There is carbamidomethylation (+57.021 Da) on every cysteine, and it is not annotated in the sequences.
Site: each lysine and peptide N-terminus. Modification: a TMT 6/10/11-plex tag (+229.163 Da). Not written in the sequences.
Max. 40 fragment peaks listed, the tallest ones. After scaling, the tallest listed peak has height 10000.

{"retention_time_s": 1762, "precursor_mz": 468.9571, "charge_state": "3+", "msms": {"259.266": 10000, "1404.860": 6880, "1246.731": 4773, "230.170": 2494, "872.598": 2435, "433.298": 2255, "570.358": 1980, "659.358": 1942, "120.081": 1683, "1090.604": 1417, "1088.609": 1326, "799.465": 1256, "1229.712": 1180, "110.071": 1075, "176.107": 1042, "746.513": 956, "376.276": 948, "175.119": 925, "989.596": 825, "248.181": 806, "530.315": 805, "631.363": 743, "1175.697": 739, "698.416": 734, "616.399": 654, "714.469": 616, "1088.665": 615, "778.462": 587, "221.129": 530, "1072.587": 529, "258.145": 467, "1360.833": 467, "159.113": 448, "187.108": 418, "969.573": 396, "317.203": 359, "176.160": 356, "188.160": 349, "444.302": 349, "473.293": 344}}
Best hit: SVGGEITKR (prob. 90%)
PTMs: only the fixed ones
Molecular formula: C55[13C]8H111N15[15N]2O18
Theoretical neutral mass: 1403.8502 Da
Intensity explained: 31%
Backbone bonds with an ion: 6 of 8
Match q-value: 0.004
Termini: one end was not made by the enzyme
Order not fixed by the main ion series: I6-K8
Assignments: precursor (1404.860); tag ion (230.170); b5 (659.358); y4 (746.513); y1 (175.119); y7 (989.596); b4 (530.315); a5 (631.363); y3-NH3 (616.399); y8 (1088.665); b1 (317.203); b3 (473.293)

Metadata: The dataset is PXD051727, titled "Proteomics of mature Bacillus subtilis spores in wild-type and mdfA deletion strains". Material from Bacillus subtilis PY79 was analysed. The sample: strain: PY79; material: mature spores; extract: high pH reversed-phase peptide fraction; fraction: 5. Enzymatic digestion was performed using trypsin. Instrument for these spectra: Orbitrap Fusion.